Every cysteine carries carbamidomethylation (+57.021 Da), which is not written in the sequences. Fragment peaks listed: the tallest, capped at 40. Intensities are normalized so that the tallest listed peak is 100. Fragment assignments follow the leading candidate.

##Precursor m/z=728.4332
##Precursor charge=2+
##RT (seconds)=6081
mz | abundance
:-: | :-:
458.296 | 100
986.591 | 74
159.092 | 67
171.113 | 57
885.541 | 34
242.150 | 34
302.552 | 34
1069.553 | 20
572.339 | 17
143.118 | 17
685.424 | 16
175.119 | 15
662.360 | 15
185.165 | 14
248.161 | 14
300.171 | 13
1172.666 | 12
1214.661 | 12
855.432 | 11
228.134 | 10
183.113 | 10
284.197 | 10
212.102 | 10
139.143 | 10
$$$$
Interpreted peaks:
mz,ion
248.16,y2+ +TK
458.30,y4+ +PL
572.34,y5+ +N
685.42,y6+ +I
885.54,y8+ +TV
986.59,y9+ +T
1172.67,y10+ +W
171.11,b2+ +VA
284.20,b3+ +L
143.12,a2+
212.10,int(NP)
228.13,int(IN)
300.17,int(LW)
159.09,W immonium
Peptide call: VALWTTVINPLTK (high, 99%)
Molecular formula: C69H114N16O18; Precursor mass error: +1.5 ppm; Intensity explained: 72%; Cleavages seen: 8 of 12; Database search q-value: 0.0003; From protein: Vacuolar amino acid transporter 1 (KK1_042608, A0A151R142); Taxon: Cajanus cajan; Neutral mass: 1454.852 Da

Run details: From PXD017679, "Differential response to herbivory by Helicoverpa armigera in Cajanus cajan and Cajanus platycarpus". The biological material was derived from Cajanus cajan. Sample conditions: material: leaf. Protein cleavage by trypsin. Acquisition instrument: Q Exactive HF.